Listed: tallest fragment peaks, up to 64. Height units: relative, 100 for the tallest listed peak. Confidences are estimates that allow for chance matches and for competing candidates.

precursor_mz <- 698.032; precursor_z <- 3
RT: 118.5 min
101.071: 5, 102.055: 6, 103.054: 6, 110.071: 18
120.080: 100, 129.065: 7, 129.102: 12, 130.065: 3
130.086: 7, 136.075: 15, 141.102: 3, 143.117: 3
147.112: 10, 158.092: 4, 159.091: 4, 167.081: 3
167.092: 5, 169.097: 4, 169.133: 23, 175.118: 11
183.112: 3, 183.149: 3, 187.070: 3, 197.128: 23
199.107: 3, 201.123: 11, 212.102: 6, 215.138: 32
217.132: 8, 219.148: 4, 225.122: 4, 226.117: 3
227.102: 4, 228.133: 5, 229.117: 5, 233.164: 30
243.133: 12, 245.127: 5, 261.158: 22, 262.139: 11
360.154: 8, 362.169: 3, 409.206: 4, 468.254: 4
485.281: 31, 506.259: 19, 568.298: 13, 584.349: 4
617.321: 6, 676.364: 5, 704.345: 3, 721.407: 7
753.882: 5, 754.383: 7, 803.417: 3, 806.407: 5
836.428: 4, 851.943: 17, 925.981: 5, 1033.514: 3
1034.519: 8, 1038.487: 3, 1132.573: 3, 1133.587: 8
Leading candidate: EIFPVVQQLSDDHVPNVR
P(correct): 0.99
Molecular formula: C93H146N26O29 | Monoisotopic mass: 2091.0749 Da | Matched intensity: 61% | Protein match: Protein phosphatase PP2A regulatory subunit A (bma-paa-1, A0A0J9XLP4) | Protein positions: 524-541 | Organism: Brugia malayi
Fragment ions: 101.07 imm(Q), 102.06 a_1, 110.07 imm(H), 120.08 imm(F), 158.09 y_1-NH3, 169.13 internal PV-CO, 175.12 y_1, 183.11 internal LS-H2O, 197.13 internal PV, 201.12 internal LS, 212.10 internal PN, 215.14 a_2, 217.13 internal FP-CO, 225.12 b_2-H2O, 228.13 internal VQ, 243.13 b_2, 245.13 internal FP, 468.25 y_4-NH3, 485.28 y_4, 568.30 y_15(3+), 584.35 y_5, 617.32 y_16(3+), 704.35 y_12(2+), 721.41 y_6, 753.88 y_13(2+), 754.38 y_13(2+)+i, 803.42 y_14(2+), 836.43 y_7, 851.94 y_15(2+), 1038.49 y_9
Probably co-isolated: LFVDIEGLPFDK (2+, m/z 696.87): 147.11 y_1, 261.16 b_2, 262.14 y_2, 409.21 y_3, 506.26 y_4, 676.36 y_6, 1033.51 y_9

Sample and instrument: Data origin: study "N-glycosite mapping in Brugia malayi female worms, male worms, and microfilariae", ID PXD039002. The sample originates from Brugia malayi. Proteins were digested with trypsin. Mass spectrometer: Q Exactive. Fragmentation method: HCD.